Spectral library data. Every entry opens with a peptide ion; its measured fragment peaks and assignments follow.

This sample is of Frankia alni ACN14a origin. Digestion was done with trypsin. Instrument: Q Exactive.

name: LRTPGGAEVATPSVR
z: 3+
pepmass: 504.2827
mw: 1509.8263
peaks:
  - [782.416, 999, "b8"]
  - [175.119, 860, "y1"]
  - [630.358, 683, "y6"]
  - [458.272, 663, "y4"]
  - [418.996, 496]
  - [559.326, 388, "y5"]
  - [288.203, 383]
  - [494.746, 335]
  - [653.374, 327, "b7"]
  - [299.062, 308]
  - [136.076, 283]
  - [495.241, 281]
  - [129.102, 267]
  - [394.182, 237]
  - [612.347, 233, "y6-H2O"]
  - [167.056, 224]
  - [214.640, 216]
  - [232.141, 200]
  - [582.338, 191, "b6"]
  - [754.421, 187, "a8"]
  - [110.072, 182]
  - [729.422, 178, "y7"]
  - [173.129, 174]
  - [229.640, 174, "y4++"]
  - [327.191, 165, "b7++"]
  - [832.388, 159]
  - [416.039, 155]
  - [158.092, 152, "y1-NH3"]
  - [815.400, 152]
  - [187.145, 149]
  - [143.118, 148, "int. VA-CO"]
  - [441.245, 145, "b9++"]
  - [391.711, 138, "b8++"]
  - [171.113, 136, "int. VA"]
  - [112.087, 130, "imm. R-NH3"]
  - [881.486, 129, "b9"]
  - [120.081, 128]
  - [625.377, 123, "a7"]
  - [375.236, 119]
  - [501.285, 116]
  - [500.286, 112]
  - [400.986, 110]
  - [488.743, 108]
  - [130.065, 107]
  - [159.092, 100]
  - [173.092, 99, "int. AT"]
  - [807.404, 99]
  - [415.037, 99]
  - [175.071, 97]
  - [619.308, 96]
  - [149.045, 94]
  - [515.292, 90]
  - [632.262, 90]
  - [147.076, 86]
  - [560.313, 84]
  - [486.235, 83]
  - [306.676, 81, "y6-H2O++"]
  - [145.097, 80, "int. AT-CO"]
  - [600.376, 80]
  - [115.087, 80]
  - [615.810, 78]
  - [209.103, 77]
  - [157.134, 77]
  - [129.066, 76, "int. GA"]
Confidence in the match: 0.99

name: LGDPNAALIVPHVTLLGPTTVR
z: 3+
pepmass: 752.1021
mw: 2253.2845
peaks:
  - [1290.755, 999, "y12"]
  - [630.352, 961, "y6"]
  - [957.574, 677, "y9"]
  - [645.880, 565, "y12++"]
  - [1189.591, 352]
  - [235.119, 336, "int. PH"]
  - [743.442, 336, "y7"]
  - [1056.642, 334, "y10"]
  - [212.103, 318, "int. PN"]
  - [283.140, 287, "int. PNA"]
  - [595.298, 227]
  - [963.495, 208]
  - [286.140, 205, "b3"]
  - [217.082, 196]
  - [354.177, 181, "int. PNAA"]
  - [467.261, 178, "int. PNAAL"]
  - [856.526, 172, "y8"]
  - [227.103, 165]
  - [1389.818, 164, "y13"]
  - [816.425, 164]
  - [573.335, 161, "y5"]
  - [298.212, 140, "int. ALI"]
  - [580.347, 136, "int. PNAALI"]
  - [695.415, 135, "y13++"]
  - [597.354, 129, "y11++"]
  - [334.188, 119, "int. VPH"]
  - [1193.699, 115, "y11"]
  - [171.112, 112, "b2"]
  - [374.171, 112]
  - [457.267, 107]
  - [175.119, 105, "y1"]
  - [639.309, 105, "b7"]
  - [679.414, 103]
  - [808.499, 103, "y15++"]
  - [337.150, 95]
  - [844.023, 93, "y16++"]
  - [548.318, 93, "int. PHVTL"]
  - [1092.538, 92]
  - [256.165, 88, "int. AAL"]
  - [880.039, 87, "y17++ 13C"]
  - [199.108, 87, "int. PT"]
  - [568.270, 84, "b6"]
  - [450.235, 84]
  - [207.124, 77, "int. PH-CO"]
  - [661.403, 75, "int. PHVTLL"]
  - [1502.898, 70, "y14"]
  - [227.176, 69, "int. LI"]
  - [480.205, 69, "b5-NH3"]
  - [185.128, 68, "int. AL"]
  - [964.511, 66]
  - [369.248, 65, "int. AALI"]
  - [309.156, 63]
  - [370.206, 62, "int. NAAL"]
  - [879.542, 56, "y17++"]
  - [985.095, 56]
  - [237.136, 55, "int. HV"]
  - [532.255, 54]
  - [167.081, 54]
  - [1058.665, 53]
  - [657.399, 52]
  - [483.295, 51]
  - [257.124, 51, "int. NAA"]
  - [184.108, 50, "int. PN-CO"]
  - [398.167, 50, "int. DPNA"]
Confidence in the match: 0.99

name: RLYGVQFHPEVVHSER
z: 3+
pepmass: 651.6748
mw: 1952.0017
peaks:
  - [952.485, 999, "y8"]
  - [864.473, 486, "b7"]
  - [476.746, 311, "y8++"]
  - [1001.533, 289, "b8"]
  - [836.477, 284, "a7"]
  - [717.404, 243, "b6"]
  - [175.119, 201, "y1"]
  - [726.388, 185, "y6"]
  - [627.322, 140, "y5"]
  - [973.537, 130, "a8"]
  - [528.252, 129, "y4"]
  - [855.433, 123, "y7"]
  - [487.272, 122]
  - [227.103, 120, "int. PE"]
  - [501.269, 112, "b8++"]
  - [646.001, 101, "prec-NH3+++"]
  - [589.346, 95, "b5"]
  - [581.229, 86]
  - [614.316, 77, "b10++"]
  - [326.172, 69, "int. PEV"]
  - [634.290, 63]
  - [199.108, 63, "int. PE-CO"]
  - [391.194, 55, "y3"]
  - [723.376, 48]
  - [257.139, 43, "int. FH-CO"]
  - [1089.539, 42, "y9"]
  - [545.275, 42, "y9++"]
  - [1003.550, 42]
  - [935.459, 41, "y8-NH3"]
  - [536.266, 40, "y9-H2O++"]
  - [967.465, 39]
  - [359.027, 39]
  - [903.463, 38]
  - [609.307, 38, "y5-H2O"]
  - [490.276, 37, "b4"]
  - [649.850, 36]
  - [847.442, 36, "b7-NH3"]
  - [143.118, 36]
  - [663.847, 32, "b11++"]
  - [934.470, 31, "y8-H2O"]
  - [338.144, 30]
  - [478.758, 30]
  - [264.628, 29, "y4++"]
  - [645.666, 29, "prec-H2O+++"]
  - [957.529, 29]
  - [631.992, 28]
  - [562.296, 28, "int. PEVVH"]
  - [713.381, 27, "b12++"]
  - [899.458, 27]
  - [563.217, 26]
  - [689.407, 26, "a6"]
  - [956.504, 25]
  - [984.504, 25, "b8-NH3"]
  - [511.226, 25, "y4-NH3"]
  - [700.371, 24, "b6-NH3"]
  - [778.384, 22]
  - [452.230, 22]
  - [235.119, 19, "int. HP"]
  - [606.378, 15]
  - [157.108, 15, "y1-H2O"]
  - [819.452, 15]
  - [285.132, 15, "int. FH"]
  - [158.092, 15, "y1-NH3"]
  - [892.447, 15]
Confidence in the match: 0.99

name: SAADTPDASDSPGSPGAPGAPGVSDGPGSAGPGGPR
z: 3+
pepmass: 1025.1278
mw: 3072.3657
peaks:
  - [1364.657, 999, "y16"]
  - [682.832, 950, "y16++"]
  - [795.386, 785, "y19++"]
  - [909.454, 761, "y11"]
  - [1111.512, 520, "y13"]
  - [226.118, 307, "int. PGA"]
  - [1589.763, 293, "y19"]
  - [907.943, 277, "y22++"]
  - [540.289, 227, "y6"]
  - [852.432, 223, "y10"]
  - [456.209, 165, "int. PGVSD"]
  - [446.187, 151, "b5"]
  - [1484.613, 141, "b17"]
  - [1259.505, 138, "b14"]
  - [611.327, 137, "y7"]
  - [1018.399, 132, "b11"]
  - [451.221, 130]
  - [1241.496, 130, "b14-H2O"]
  - [673.827, 110, "y16-H2O++"]
  - [1466.607, 105, "b17-H2O"]
  - [1064.493, 105]
  - [380.194, 103, "int. PGAPG"]
  - [479.263, 102, "int. PGAPGV"]
  - [1267.599, 99, "y15"]
  - [486.185, 98, "int. PDASD"]
  - [1485.593, 97]
  - [254.150, 93, "int. PGV"]
  - [681.322, 93, "y8-NH3"]
  - [483.270, 92, "y5"]
  - [1000.398, 88, "b11-H2O"]
  - [692.336, 86]
  - [718.351, 83, "y17++"]
  - [1028.497, 81, "y25++"]
  - [573.213, 78, "int. PDASDS"]
  - [729.304, 76, "b8"]
  - [1039.434, 76]
  - [467.225, 74, "int. PGSPGA"]
  - [911.473, 68]
  - [1210.573, 66, "y14"]
  - [674.339, 66]
  - [931.362, 62, "b10"]
  - [814.319, 62]
  - [698.354, 59, "y8"]
  - [1448.584, 59]
  - [341.183, 59, "int. PGVS"]
  - [755.374, 58, "y9"]
  - [1223.476, 58]
  - [423.234, 55]
  - [428.175, 55, "b5-H2O"]
  - [1346.631, 53, "y16-H2O"]
  - [426.718, 53, "y10++"]
  - [226.155, 50]
  - [711.292, 50, "b8-H2O"]
  - [830.898, 50, "y20++"]
  - [1264.534, 49]
  - [242.113, 48, "int. SPG"]
  - [786.373, 48, "y19-H2O++"]
  - [323.171, 47, "int. PGAP"]
  - [1019.419, 47]
  - [1492.711, 46, "y18"]
  - [284.123, 45, "int. PDA"]
  - [288.118, 44, "int. ADT"]
  - [272.170, 44, "y2"]
  - [816.334, 43, "b9"]
Confidence in the match: 0.99

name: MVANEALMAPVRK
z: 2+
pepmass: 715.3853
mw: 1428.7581
peaks:
  - [203.121, 999, "a2"]
  - [701.415, 680, "y6"]
  - [885.534, 608, "y8"]
  - [231.116, 604, "b2"]
  - [814.498, 568, "y7"]
  - [1199.658, 564, "y11"]
  - [499.335, 497, "y4"]
  - [570.374, 485, "y5"]
  - [1128.618, 294, "y10"]
  - [315.130, 268, "int. ANE"]
  - [1014.579, 232, "y9"]
  - [129.102, 205, "y1-H2O"]
  - [158.101, 190]
  - [600.334, 188, "y11++"]
  - [186.087, 185]
  - [302.154, 166, "b3"]
  - [671.424, 142]
  - [1018.498, 142]
  - [700.864, 141]
  - [175.120, 137]
  - [104.053, 130, "imm. M"]
  - [244.092, 130, "int. NE"]
  - [157.134, 129, "int. AL-CO"]
  - [855.545, 122]
  - [1147.542, 110]
  - [545.237, 104, "b5"]
  - [706.874, 97, "prec-NH3++"]
  - [285.156, 96]
  - [1288.712, 95]
  - [1182.632, 92, "y11-NH3"]
  - [369.138, 87]
  - [564.812, 85, "y10++"]
  - [257.160, 83]
  - [185.128, 83, "int. AL"]
  - [147.113, 81, "y1"]
  - [386.162, 81]
  - [1071.568, 79]
  - [371.238, 79]
  - [757.440, 77]
  - [573.321, 76]
  - [686.400, 76]
  - [226.155, 75]
  - [745.428, 73]
  - [599.246, 73, "b6-NH3"]
  - [416.196, 67, "b4"]
  - [528.213, 67, "b5-NH3"]
  - [288.204, 67]
  - [742.460, 66]
  - [130.086, 65, "y1-NH3"]
  - [303.214, 64, "y2"]
  - [744.433, 63]
  - [961.485, 61]
  - [707.359, 60]
  - [970.575, 59]
  - [698.369, 58]
  - [482.306, 55, "y4-NH3"]
  - [442.281, 54]
  - [298.104, 54]
  - [482.223, 53]
  - [706.382, 52, "prec-H2O++"]
  - [613.269, 52]
  - [746.417, 51]
  - [171.112, 51, "int. VA"]
  - [672.410, 51]
Confidence in the match: 0.99